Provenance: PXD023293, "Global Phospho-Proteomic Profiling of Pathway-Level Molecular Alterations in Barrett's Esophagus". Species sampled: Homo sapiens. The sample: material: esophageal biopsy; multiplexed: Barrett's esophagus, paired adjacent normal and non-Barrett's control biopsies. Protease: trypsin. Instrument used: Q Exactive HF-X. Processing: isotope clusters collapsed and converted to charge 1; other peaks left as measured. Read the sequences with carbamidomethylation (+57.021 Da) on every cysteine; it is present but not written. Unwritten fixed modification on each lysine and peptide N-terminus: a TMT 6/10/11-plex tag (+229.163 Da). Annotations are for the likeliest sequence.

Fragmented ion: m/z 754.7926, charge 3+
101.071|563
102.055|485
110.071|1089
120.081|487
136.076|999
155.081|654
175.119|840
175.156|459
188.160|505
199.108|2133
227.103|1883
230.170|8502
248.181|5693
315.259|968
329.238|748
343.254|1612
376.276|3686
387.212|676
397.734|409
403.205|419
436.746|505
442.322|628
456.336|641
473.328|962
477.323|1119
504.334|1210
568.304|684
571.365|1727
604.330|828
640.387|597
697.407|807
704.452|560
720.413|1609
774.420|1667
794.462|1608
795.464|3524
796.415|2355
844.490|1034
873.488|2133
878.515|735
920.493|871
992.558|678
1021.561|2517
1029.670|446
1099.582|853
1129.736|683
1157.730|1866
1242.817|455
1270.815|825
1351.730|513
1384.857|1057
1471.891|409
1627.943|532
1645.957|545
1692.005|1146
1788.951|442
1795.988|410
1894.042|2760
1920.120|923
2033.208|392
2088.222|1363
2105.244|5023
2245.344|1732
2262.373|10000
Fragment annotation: 101.07 imm Q; 230.17 intact tag; 315.26 a1; 343.25 b1; 376.28 y1; 456.34 b2; 504.33 y2; 571.37 b3; 704.45 y4; 878.52 y6; 992.56 y7; 1029.67 b5; 1129.74 a6; 1157.73 b6; 1242.82 a7; 1270.82 b7; 1384.86 b8; 1471.89 b9; 1627.94 b11-H2O; 1645.96 b11; 1692.01 y11; 1920.12 y13; 2262.37 precursor
Potential peptides:
#1 IIDKTQLNSSSLQK (confidence 0.99)
Calculated mass: 2261.3563 Da
Backbone bonds with an ion: 12 of 13
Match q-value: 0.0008
Protein's organism: Homo sapiens
Neutral mass: 2261.356 Da
Order not shown by the fragments: K4-T5